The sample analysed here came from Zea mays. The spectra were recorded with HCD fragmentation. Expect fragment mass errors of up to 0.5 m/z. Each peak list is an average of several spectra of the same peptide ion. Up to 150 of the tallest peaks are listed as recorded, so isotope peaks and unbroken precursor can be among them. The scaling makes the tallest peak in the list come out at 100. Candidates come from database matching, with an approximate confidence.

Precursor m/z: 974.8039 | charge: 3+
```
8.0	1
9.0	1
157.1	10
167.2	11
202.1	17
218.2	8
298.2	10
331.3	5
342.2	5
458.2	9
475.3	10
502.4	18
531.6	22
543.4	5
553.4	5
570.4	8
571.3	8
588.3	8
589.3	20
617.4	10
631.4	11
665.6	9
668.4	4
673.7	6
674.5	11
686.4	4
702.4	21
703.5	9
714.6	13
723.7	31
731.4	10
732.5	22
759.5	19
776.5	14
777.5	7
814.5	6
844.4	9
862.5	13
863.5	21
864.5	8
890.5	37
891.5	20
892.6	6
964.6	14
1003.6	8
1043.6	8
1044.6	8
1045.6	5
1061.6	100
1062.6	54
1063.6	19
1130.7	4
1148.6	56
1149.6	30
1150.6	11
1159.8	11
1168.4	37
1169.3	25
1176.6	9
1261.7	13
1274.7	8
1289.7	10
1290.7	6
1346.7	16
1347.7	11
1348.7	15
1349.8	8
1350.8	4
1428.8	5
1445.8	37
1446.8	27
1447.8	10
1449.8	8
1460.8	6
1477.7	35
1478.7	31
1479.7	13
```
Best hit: SNSADLPPHQEIGMPSLSPTMTEGNIAK (very strong)
Elemental formula: C123H200N34O44S2
Intensity explained: 66%
Backbone bonds with an ion: 18 of 27
Ion assignments: {"1061.6": "y10", "1148.6": "y11", "1062.6": "y10 13C", "1445.8": "y14", "1168.4": "y22^2", "1477.7": "b14", "723.7": "y14^2", "1478.7": "b14 13C", "1149.6": "y11 13C", "1446.8": "y14 13C", "531.6": "y10^2", "732.5": "y7", "863.5": "y8", "502.4": "y5", "202.1": "b2", "1346.7": "b13", "1348.7": "y13", "964.6": "y9", "1261.7": "y12", "631.4": "y6", "1347.7": "b13 13C", "1289.7": "b12", "475.3": "b5", "458.2": "b5-NH3", "1176.6": "b11", "864.5": "y8 13C", "571.3": "b6-NH3", "1044.6": "y10-NH3", "570.4": "b6-H2O", "588.3": "b6", "218.2": "y2", "1349.8": "y13 13C", "1043.6": "y10-H2O", "673.7": "b13^2", "1290.7": "b12 13C", "1460.8": "b14-NH3", "342.2": "b4-H2O", "1428.8": "y14-NH3", "331.3": "y3", "1045.6": "y10-NH3 13C", "668.4": "b7-NH3", "1130.7": "y11-H2O"}